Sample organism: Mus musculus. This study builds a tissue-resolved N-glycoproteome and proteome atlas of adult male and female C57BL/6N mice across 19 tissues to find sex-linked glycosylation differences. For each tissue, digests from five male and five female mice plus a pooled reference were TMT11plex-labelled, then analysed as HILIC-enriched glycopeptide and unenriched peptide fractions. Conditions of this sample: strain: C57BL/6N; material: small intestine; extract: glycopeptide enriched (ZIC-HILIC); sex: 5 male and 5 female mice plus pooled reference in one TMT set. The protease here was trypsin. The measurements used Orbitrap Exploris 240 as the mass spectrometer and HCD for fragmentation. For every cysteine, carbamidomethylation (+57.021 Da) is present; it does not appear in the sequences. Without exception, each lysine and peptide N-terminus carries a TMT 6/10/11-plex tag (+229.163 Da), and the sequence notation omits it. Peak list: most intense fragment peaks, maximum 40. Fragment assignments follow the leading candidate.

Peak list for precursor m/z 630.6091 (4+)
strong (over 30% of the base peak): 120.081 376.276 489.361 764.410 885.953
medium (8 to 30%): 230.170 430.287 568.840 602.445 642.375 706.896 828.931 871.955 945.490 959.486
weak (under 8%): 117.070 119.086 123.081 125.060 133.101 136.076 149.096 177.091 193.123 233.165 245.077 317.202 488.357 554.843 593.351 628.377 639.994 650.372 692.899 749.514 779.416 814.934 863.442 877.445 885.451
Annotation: 120.081 [Imm-F]; 136.076 [Imm-Y]; 230.170 [whole tag]; 245.077 [int(ED)]; 317.202 [b1]; 376.276 [y1]; 430.287 [b2]; 489.361 [y2]; 568.840 [b6++]; 593.351 [b3]; 602.445 [y3]; 642.375 [b7++]; 650.372 [b4]; 706.896 [b8++]; 749.514 [y4]; 764.410 [b9++]; 779.416 [b5]; 828.931 [b10++]; 877.445 [b11-NH3++]; 885.953 [b11++]; 959.486 [b12++]
Call: SIYGEKFEDENFILK, very strong
Chemical formula: C109[13C]12H186N21[15N]3O33
Theoretical neutral mass: 2518.3928 Da
Precursor mass error: +5.8 ppm
Cleavages seen: 14 of 14
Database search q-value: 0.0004
Protein match: Peptidyl-prolyl cis-trans isomerase A (Ppia, P17742)
Measured neutral mass: 2518.407 Da
Residues the ladder does not order: none